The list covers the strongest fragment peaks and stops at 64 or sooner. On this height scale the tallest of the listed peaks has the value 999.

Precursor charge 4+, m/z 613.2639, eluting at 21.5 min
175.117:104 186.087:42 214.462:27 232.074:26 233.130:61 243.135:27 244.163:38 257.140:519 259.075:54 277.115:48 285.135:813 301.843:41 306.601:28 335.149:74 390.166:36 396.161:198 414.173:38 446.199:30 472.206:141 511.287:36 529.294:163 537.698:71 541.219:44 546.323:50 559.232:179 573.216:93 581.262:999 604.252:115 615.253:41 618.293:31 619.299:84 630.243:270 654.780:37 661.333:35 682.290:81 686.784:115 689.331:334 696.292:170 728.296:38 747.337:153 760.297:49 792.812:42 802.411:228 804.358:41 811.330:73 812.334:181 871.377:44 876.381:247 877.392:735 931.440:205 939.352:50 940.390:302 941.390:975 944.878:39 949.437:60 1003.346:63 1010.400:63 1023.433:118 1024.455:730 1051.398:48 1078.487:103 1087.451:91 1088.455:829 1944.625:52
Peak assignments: 175.117 is y1 +R, 335.149 is y2 +C(cam), 472.206 is y3 +H, 559.232 is y4 +S, 696.292 is y5 +H, 1003.346 is y7 +C(cam)M(ox), 537.698 is y8++ +A, 573.216 is y9++ +A, 630.243 is y10++ +N, 686.784 is y11++ +L, 760.297 is y12++ +M(ox), 529.294 is b5, 689.331 is b6 +C(cam), 802.411 is b7 +L, 931.440 is b8 +E, 1078.487 is b9 +M(ox), 804.358 is b14++, 541.219 is y4-H2O, 1010.400 is y8-CH4SO, 654.780 is y11-CH4SO++, 728.296 is y12-CH4SO++, 511.287 is b5-H2O, 661.333 is a6, 390.166 is int. LEM(ox)
Suggested sequence: KVETAC(cam)LEM(ox)LNAAC(cam)M(ox)HSHC(cam)R, 90%
Mods: carbamidomethylation on C6, oxidation on M9, carbamidomethylation on C14, oxidation on M15 and carbamidomethylation on C19; Precursor mass error: -6.7 ppm; Explained intensity: 25%; Backbone bonds with an ion: 15 of 19; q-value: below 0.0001; Protein match: UNC-45/Cro1/She4 central domain-containing protein (SMACR_08804, A0A8S8ZGG1); Position in protein: 174-193; Organism: Sordaria macrospora

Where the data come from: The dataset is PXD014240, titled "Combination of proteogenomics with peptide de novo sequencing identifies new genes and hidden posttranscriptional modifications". Source organism: Sordaria macrospora. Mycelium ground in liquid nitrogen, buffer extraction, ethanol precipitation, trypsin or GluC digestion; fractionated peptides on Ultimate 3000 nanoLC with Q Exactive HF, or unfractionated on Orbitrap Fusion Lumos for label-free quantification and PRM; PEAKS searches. Recorded for this sample: strain: R19027 (wild type); genotype: wild type; genome: PRJNA391581; material: mycelium; time: 7 days; medium: BMM liquid medium; method: trypsin digestion, pH 8. Peptides were generated by digestion with trypsin.